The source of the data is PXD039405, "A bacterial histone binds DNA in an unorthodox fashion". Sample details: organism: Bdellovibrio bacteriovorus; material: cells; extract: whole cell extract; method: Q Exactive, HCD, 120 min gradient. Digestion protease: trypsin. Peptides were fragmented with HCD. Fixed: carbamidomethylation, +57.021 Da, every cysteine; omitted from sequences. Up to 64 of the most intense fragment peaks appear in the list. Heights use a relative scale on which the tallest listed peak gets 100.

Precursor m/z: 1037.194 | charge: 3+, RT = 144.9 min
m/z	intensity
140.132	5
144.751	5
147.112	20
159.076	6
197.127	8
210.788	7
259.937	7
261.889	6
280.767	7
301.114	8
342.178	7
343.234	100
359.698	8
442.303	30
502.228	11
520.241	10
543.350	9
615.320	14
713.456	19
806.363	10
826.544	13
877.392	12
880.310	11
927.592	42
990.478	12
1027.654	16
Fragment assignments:
147.112  y1
343.234  y3
442.303  y4
543.350  y5
713.456  y7
826.544  y8
927.592  y9
520.241  b5
877.392  b8
990.478  b9
502.228  b5-H2O
615.320  b6-H2O
197.127  int(VP)
ID: LSDFGIEDINYMGVGVEDEVTLAVTVPVK, 0.90
Theoretical neutral mass: 3108.5577 Da | Bond coverage: 10 of 28 | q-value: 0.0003 | Protein: Lipid/polyisoprenoid-binding YceI-like domain-containing protein (B9G79_06610, A0A1Z3N771) | Location: 131-159 | Taxon: Bdellovibrio bacteriovorus | Stretches of unproven order: L1-G5, I6-D8, N10-V20, A23-V24, P27-V28